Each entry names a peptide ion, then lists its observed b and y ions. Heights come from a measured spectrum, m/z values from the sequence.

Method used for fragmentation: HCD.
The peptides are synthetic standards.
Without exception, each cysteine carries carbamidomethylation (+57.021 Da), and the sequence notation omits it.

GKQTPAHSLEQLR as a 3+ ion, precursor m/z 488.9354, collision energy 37
745.420 = 999 = y6
175.119 = 567 = y1
441.743 = 435 = y7²⁺
1050.569 = 374 = y9
186.124 = 332 = b2
658.388 = 323 = y5
525.788 = 306 = y9²⁺
545.304 = 304 = y4
882.479 = 269 = y7
953.516 = 145 = y8
416.262 = 131 = y3
477.262 = 107 = y8²⁺
288.203 = 107 = y2
576.312 = 94 = y10²⁺
415.230 = 67 = b4
314.182 = 64 = b3
583.320 = 47 = b6
360.693 = 28 = b7²⁺
373.214 = 28 = y6²⁺

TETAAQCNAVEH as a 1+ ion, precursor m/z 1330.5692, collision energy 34
156.077 = 999 = y1
285.119 = 748 = y2
947.389 = 605 = b9
729.298 = 584 = y6
455.225 = 511 = y4
569.268 = 467 = y5
332.145 = 409 = b3
384.188 = 406 = y3
231.098 = 371 = b2
403.182 = 274 = b4
602.278 = 269 = b6
1100.479 = 237 = y10
928.394 = 218 = y8
876.352 = 209 = b8
999.431 = 164 = y9
857.357 = 162 = y7

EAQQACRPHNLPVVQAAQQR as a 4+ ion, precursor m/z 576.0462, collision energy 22
576.958 = 999 = b15³⁺
751.370 = 608 = b13²⁺
573.310 = 568 = y5
800.904 = 509 = b14²⁺
502.273 = 365 = y4
701.369 = 341 = y6
653.309 = 178 = b11²⁺
864.934 = 162 = b15²⁺
501.249 = 154 = b13³⁺
431.236 = 152 = y3
351.188 = 144 = y6²⁺
600.637 = 132 = b16³⁺
534.272 = 105 = b14³⁺
400.722 = 83 = y7²⁺
287.159 = 67 = y5²⁺
800.437 = 66 = y7
498.783 = 54 = y9²⁺
468.226 = 45 = b12³⁺
624.316 = 45 = b17³⁺
303.178 = 43 = y2
201.087 = 36 = b2
251.640 = 30 = y4²⁺
175.119 = 27 = y1

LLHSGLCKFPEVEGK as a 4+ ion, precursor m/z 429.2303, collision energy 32
658.341 = 999 = y6
204.134 = 726 = y2
432.245 = 571 = y4
333.177 = 438 = y3
508.288 = 383 = b5
329.674 = 321 = y6²⁺
147.113 = 295 = y1
534.277 = 285 = y14³⁺
528.787 = 275 = b9²⁺
675.840 = 262 = y12²⁺
641.834 = 241 = b11²⁺
547.271 = 234 = y9²⁺
364.234 = 231 = b3
805.409 = 226 = y7
496.582 = 191 = y13³⁺
561.288 = 187 = y5
621.372 = 169 = b6
577.313 = 141 = b10²⁺
227.175 = 97 = b2
385.211 = 83 = b10³⁺
781.403 = 78 = b7
216.626 = 68 = y4²⁺
632.324 = 65 = y11²⁺
403.208 = 59 = y7²⁺
909.497 = 55 = b8
352.860 = 54 = b9³⁺
451.266 = 52 = b4
933.504 = 49 = y8
744.369 = 39 = y13²⁺
1056.566 = 39 = b9
467.256 = 38 = y8²⁺

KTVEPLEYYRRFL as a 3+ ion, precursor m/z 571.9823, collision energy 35
793.422 = 999 = y12²⁺
742.898 = 596 = y11²⁺
628.843 = 558 = y9²⁺
693.364 = 207 = y10²⁺
459.253 = 95 = y6²⁺
230.150 = 24 = b2
435.271 = 19 = y3
458.261 = 16 = b4
580.317 = 14 = y8²⁺
523.775 = 13 = y7²⁺
1256.679 = 12 = y9
132.102 = 8 = y1
917.499 = 8 = y6
329.218 = 6 = b3
797.440 = 6 = b7
1046.542 = 6 = y7
668.398 = 5 = b6
279.170 = 4 = y2

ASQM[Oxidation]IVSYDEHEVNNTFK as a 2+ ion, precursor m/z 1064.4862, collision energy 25
1482.650 = 999 = y12
1581.718 = 425 = y13
1232.554 = 384 = y10
547.254 = 384 = b5
434.170 = 371 = b4
646.323 = 307 = b6
623.315 = 274 = y5
1395.618 = 262 = y11
985.452 = 254 = y16²⁺
1117.527 = 229 = y9
921.422 = 208 = y15²⁺
988.485 = 204 = y8
851.426 = 156 = y7
294.181 = 127 = y2
722.383 = 115 = y6
1505.658 = 113 = b13
1406.589 = 109 = b12
395.229 = 101 = y3
1694.802 = 100 = y14
1277.547 = 98 = b11
1028.968 = 93 = y17²⁺
509.272 = 57 = y4
741.828 = 46 = y12²⁺
287.135 = 44 = b3
896.418 = 37 = b8
147.113 = 27 = y1

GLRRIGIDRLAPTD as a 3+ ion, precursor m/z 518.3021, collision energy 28
332.145 = 999 = y3
441.269 = 858 = b8²⁺
134.045 = 612 = y1
611.381 = 363 = b11²⁺
672.367 = 322 = y6
242.161 = 241 = b4²⁺
235.092 = 154 = y2
403.182 = 141 = y4
1070.584 = 137 = y10
613.846 = 105 = y11²⁺
171.113 = 104 = b2

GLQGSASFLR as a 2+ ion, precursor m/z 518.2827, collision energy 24
737.394 = 999 = y7
433.230 = 642 = y8²⁺
171.113 = 301 = b2
865.453 = 244 = y8
522.303 = 231 = y4
299.171 = 214 = b3
680.373 = 178 = y6
593.341 = 177 = y5
435.271 = 118 = y3
356.193 = 70 = b4
175.119 = 70 = y1
288.203 = 63 = y2
443.225 = 30 = b5
489.772 = 27 = y9²⁺
514.262 = 17 = b6
340.690 = 13 = y6²⁺
297.174 = 7 = y5²⁺
601.294 = 5 = b7
748.362 = 4 = b8
861.446 = 3 = b9
369.201 = 2 = y7²⁺